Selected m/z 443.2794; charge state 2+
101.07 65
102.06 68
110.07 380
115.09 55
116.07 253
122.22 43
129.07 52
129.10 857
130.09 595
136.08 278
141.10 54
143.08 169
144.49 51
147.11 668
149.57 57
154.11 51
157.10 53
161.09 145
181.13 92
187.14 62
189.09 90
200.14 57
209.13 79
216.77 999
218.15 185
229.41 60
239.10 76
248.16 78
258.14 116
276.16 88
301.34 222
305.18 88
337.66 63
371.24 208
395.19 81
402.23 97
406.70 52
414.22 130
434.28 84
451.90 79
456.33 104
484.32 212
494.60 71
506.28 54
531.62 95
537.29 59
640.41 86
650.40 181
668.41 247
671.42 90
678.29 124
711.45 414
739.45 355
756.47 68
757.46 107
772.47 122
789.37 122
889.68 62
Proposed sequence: LTRIPSAK
Est. probability: 99%
Elemental formula: C39H72N12O11
Calculated mass: 884.5444 Da
Intensity explained: 49%
Backbone bonds with an ion: 7 of 7
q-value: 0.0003
Protein: Astrocytic phosphoprotein PEA-15 (Pea15, Q62048)
Measured neutral mass: 884.544 Da
Peak assignments: y1 = 147.11, y2 = 218.15, y3 = 305.18, y4 = 402.23, y6 = 671.42, y7 = 772.47, b3 = 371.24, b4 = 484.32, b6 = 668.41, b7 = 739.45, y1-H2O = 129.10, y1-NH3 = 130.09, y2-H2O = 200.14, b6-H2O = 650.40, a2 = 187.14, a4 = 456.33, a6 = 640.41, a7 = 711.45, prec-H2O++ = 434.28

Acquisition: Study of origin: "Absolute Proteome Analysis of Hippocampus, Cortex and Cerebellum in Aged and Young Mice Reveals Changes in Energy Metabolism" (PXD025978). The biological source of the sample is Mus musculus. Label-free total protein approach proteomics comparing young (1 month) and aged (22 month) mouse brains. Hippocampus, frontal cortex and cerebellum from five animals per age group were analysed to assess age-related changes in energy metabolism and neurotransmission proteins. Sample conditions: strain: C57BL/10J; extract: SDS lysate, MED FASP LysC and trypsin digest. Enzyme used for proteolysis: trypsin. The spectra come from Q Exactive HF, and fragmentation was by HCD.